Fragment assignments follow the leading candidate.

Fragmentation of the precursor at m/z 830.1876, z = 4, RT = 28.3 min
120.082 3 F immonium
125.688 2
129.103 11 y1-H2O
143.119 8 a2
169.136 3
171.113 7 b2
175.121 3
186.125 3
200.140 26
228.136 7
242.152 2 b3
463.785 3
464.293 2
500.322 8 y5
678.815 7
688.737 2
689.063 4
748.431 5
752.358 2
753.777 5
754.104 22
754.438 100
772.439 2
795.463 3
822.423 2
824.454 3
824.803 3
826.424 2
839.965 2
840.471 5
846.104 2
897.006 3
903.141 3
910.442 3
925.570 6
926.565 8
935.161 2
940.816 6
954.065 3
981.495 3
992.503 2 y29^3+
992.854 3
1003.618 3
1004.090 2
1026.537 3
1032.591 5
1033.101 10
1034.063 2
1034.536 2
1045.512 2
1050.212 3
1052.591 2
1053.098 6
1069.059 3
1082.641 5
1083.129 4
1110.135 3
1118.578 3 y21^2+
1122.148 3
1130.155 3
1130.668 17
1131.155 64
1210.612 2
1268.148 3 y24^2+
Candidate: AVATGVNGIDAIVAGHTHALFGQHTYTDPAGKK
Certainty: possible, 60%
Measured neutral mass: 3316.721 Da

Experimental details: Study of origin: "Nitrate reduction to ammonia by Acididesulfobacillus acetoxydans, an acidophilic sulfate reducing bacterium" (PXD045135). Sample organism: Acididesulfobacillus acetoxydans. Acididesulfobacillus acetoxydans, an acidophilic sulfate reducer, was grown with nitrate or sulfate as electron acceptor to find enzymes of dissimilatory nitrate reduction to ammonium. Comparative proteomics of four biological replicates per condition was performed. Recorded for this sample: strain: DSM 29876; material: cells; medium: anoxic basal medium with glycerol and yeast extract; time: mid-exponential phase; treatment: sulfate as electron acceptor (20 mM sulfate). The enzyme used for digestion was trypsin. How were the spectra acquired? On Orbitrap Exploris 480, using HCD.